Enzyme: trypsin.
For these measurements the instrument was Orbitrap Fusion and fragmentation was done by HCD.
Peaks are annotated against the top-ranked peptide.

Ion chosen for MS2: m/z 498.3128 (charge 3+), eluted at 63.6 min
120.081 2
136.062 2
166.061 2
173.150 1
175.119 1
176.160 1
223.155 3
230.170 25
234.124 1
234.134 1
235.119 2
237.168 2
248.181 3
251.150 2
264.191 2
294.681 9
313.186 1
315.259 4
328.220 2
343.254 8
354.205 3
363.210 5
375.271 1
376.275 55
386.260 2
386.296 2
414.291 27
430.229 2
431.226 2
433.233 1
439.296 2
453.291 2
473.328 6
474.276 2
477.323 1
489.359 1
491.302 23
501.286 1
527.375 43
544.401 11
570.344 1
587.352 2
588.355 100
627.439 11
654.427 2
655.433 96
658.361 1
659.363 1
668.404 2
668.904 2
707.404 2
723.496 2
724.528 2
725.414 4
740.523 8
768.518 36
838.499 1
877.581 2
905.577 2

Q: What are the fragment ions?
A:
y1 +K[+229.1629] 376.275
y2 +D 491.302
y3 +P 588.355
y3(2+) 294.681
y4 +H 725.414
y4(2+) 363.210
y5 +L 838.499
b1 +[+229.1629]-L 343.254
b2 +A 414.291
b3 +L 527.375
b4 +Q 655.433
b5 +L 768.518
b6 +H 905.577
b6(2+) 453.291
y2-NH3 474.276
y3-H2O 570.344
y4-H2O 707.404
y4-H2O(2+) 354.205
a1 315.259
a2 386.296
a4 627.439
a5 740.523
a6 877.581
internal LH-CO 223.155
internal HP 235.119
internal LH 251.150
internal ALQ 313.186
cleaved tag 230.170

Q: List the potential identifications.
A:
#1 [+229.1629]-LALQLHPDK[+229.1629] (very high)